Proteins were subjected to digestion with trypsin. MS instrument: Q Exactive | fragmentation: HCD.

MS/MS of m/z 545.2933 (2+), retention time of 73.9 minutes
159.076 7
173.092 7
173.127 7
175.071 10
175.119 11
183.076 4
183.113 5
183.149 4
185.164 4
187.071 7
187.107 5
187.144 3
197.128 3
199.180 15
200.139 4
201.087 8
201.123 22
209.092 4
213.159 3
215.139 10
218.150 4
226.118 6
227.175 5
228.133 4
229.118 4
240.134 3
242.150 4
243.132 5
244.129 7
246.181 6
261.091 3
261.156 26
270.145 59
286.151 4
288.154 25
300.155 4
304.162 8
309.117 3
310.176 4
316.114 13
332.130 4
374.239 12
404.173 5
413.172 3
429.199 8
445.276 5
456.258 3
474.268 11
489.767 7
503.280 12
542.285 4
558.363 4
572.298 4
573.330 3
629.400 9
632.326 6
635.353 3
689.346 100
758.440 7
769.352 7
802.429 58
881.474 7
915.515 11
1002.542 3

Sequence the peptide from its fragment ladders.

In neutral form, the 2+ precursor at m/z 545.2933 has a mass of 1088.572 Da.

y series, C-terminal end first, starting from the mass of water plus a proton (19.018):
y2 261.156: +242.138 = a mass that would fit E + L/I, or K + N
y3 374.239: +113.083 = L/I
y4 503.280: +129.041 = E
y5 632.326: +129.046 = E
y6 689.346: +57.020 = G
y7 802.429: +113.083 = L/I
y8 915.515: +113.086 = L/I
y9 1002.542: +87.027 = S
MH+ - last y ion: 87.04 = S

b ions in order from the N-terminus, measured from a proton (1.007):
b2 175.071: +174.064 = perhaps S + S
b3 288.154: +113.083 = L/I

Combined: SSLLGEEL[242.138]. These steps give only the mass of each gap. Any L could be I.

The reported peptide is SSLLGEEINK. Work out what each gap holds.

NK accounts for the 242.138 gap (calc. 242.138).
The whole peptide comes to 1088.571 Da, against 1088.572 measured.

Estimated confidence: 0.99
Peak annotations: y2 (261.156), y3 (374.239), y4 (503.280), y5 (632.326), y6 (689.346), y7 (802.429), y8 (915.515), y9 (1002.542), b2 (175.071), b3 (288.154), y2-NH3 (244.129), b3-H2O (270.145), internal GE-CO (159.076), internal SL-CO (173.127), internal SL-H2O (183.113), internal GE (187.071), internal LL-CO (199.180), internal IN-CO (200.139), internal SL (201.123), internal EI-CO (215.139), internal LL (227.175), internal IN (228.133), internal EI (243.132), internal LGE (300.155), internal GEE (316.114), internal LGEE (429.199)